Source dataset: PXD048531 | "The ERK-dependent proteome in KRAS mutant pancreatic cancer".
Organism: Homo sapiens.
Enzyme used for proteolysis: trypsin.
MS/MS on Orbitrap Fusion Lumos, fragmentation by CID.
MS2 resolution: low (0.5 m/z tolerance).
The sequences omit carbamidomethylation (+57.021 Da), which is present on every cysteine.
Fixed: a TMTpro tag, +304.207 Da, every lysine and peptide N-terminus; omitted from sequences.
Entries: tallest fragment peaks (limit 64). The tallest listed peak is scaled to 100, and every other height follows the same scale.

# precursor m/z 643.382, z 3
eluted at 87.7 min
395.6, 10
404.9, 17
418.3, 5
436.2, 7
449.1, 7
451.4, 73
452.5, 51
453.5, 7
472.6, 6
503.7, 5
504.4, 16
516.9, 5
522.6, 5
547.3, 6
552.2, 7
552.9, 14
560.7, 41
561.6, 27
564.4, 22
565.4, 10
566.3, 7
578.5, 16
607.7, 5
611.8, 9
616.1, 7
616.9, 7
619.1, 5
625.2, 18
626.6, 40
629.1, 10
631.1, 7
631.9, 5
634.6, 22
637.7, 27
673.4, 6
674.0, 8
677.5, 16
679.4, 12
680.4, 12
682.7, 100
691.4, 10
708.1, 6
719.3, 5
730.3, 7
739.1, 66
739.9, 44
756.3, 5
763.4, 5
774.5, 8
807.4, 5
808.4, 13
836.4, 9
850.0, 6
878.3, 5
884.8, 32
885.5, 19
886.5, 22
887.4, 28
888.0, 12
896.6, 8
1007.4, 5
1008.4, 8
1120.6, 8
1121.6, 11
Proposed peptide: YGPGQR(+0.98)RMILK
Confidence: 45%
Alternative assignments: YGPGQRR(+0.98)MILK (prob. 10%); M(+15.99)INTDLSRILK (prob. 5%)
Peak labels for the leading candidate:
395.6, 10 = ?
404.9, 17 = ?
418.3, 5 = ?
436.2, 7 = ?
449.1, 7 = ?
451.4, 73 = y1
452.5, 51 = ?
453.5, 7 = ?
472.6, 6 = ?
503.7, 5 = ?
504.4, 16 = ?
516.9, 5 = ?
522.6, 5 = ?
547.3, 6 = ?
552.2, 7 = ?
552.9, 14 = ?
560.7, 41 = b7 2+
561.6, 27 = ?
564.4, 22 = y2
565.4, 10 = y2 iso1
566.3, 7 = ?
578.5, 16 = ?
607.7, 5 = ?
611.8, 9 = ?
616.1, 7 = ?
616.9, 7 = ?
619.1, 5 = ?
625.2, 18 = ?
626.6, 40 = b8 2+
629.1, 10 = ?
631.1, 7 = ?
631.9, 5 = ?
634.6, 22 = ?
637.7, 27 = prec-H2O 3+
673.4, 6 = ?
674.0, 8 = b9-H2O 2+
677.5, 16 = y3
679.4, 12 = b4
680.4, 12 = ?
682.7, 100 = b9 2+
691.4, 10 = ?
708.1, 6 = ?
719.3, 5 = ?
730.3, 7 = ?
739.1, 66 = b10 2+
739.9, 44 = ?
756.3, 5 = ?
763.4, 5 = ?
774.5, 8 = ?
807.4, 5 = b5
808.4, 13 = y4
836.4, 9 = ?
850.0, 6 = ?
878.3, 5 = ?
884.8, 32 = ?
885.5, 19 = ?
886.5, 22 = ?
887.4, 28 = ?
888.0, 12 = ?
896.6, 8 = ?
1007.4, 5 = ?
1008.4, 8 = ?
1120.6, 8 = b7
1121.6, 11 = y6